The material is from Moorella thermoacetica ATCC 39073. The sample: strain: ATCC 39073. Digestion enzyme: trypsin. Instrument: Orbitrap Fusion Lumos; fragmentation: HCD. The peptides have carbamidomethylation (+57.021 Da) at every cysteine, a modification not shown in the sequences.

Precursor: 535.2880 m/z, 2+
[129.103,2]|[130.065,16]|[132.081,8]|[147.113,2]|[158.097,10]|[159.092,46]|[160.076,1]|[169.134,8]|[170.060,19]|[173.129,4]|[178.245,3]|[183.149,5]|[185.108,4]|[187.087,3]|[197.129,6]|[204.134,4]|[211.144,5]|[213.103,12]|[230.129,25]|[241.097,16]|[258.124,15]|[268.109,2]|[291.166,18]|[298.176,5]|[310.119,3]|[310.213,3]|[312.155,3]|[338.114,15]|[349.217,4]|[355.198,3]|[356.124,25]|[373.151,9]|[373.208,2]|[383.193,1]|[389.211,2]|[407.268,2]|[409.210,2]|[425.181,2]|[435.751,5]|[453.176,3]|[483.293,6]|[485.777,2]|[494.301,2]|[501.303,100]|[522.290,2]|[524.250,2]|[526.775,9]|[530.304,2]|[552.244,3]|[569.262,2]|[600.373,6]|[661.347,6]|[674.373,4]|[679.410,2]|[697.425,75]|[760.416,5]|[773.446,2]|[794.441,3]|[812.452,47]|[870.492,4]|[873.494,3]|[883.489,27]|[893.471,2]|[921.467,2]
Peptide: WADPVPISGK, probability 99%
Modifications: none | Formula: C50H76N12O14 | Intensity explained: 69% | Backbone bonds with an ion: 8 of 9 | Measured neutral mass: 1068.561 Da | Stretches of unproven order: P6-I7
Peaks accounted for:
[129.103,2] y1-H2O|[130.065,16] ?|[132.081,8] ?|[147.113,2] y1|[158.097,10] ?|[159.092,46] Imm-W|[160.076,1] ?|[169.134,8] int PV-CO|[170.060,19] ?|[173.129,4] ?|[178.245,3] ?|[183.149,5] int PI-CO|[185.108,4] ?|[187.087,3] ?|[197.129,6] int PV|[204.134,4] y2|[211.144,5] int PI|[213.103,12] ?|[230.129,25] a2|[241.097,16] ?|[258.124,15] b2|[268.109,2] ?|[291.166,18] y3|[298.176,5] ?|[310.119,3] ?|[310.213,3] int VPI|[312.155,3] int DPV|[338.114,15] ?|[349.217,4] y7++|[355.198,3] int PISG|[356.124,25] ?|[373.151,9] b3|[373.208,2] ?|[383.193,1] int ADPV|[389.211,2] ?|[407.268,2] int PVPI|[409.210,2] int DPVP|[425.181,2] ?|[435.751,5] ?|[453.176,3] ?|[483.293,6] y5-H2O|[485.777,2] ?|[494.301,2] int PVPIS|[501.303,100] y5|[522.290,2] ?|[524.250,2] ?|[526.775,9] precursor-NH3++|[530.304,2] ?|[552.244,3] ?|[569.262,2] ?|[600.373,6] y6|[661.347,6] ?|[674.373,4] ?|[679.410,2] y7-H2O|[697.425,75] y7|[760.416,5] ?|[773.446,2] ?|[794.441,3] y8-H2O|[812.452,47] y8|[870.492,4] ?|[873.494,3] ?|[883.489,27] y9|[893.471,2] ?|[921.467,2] ?
Probably mixed in: TVPVGDLELK, charge 2, m/z 535.81; its peaks: b3 298.176, y6 674.373, y7 773.446, y8 870.492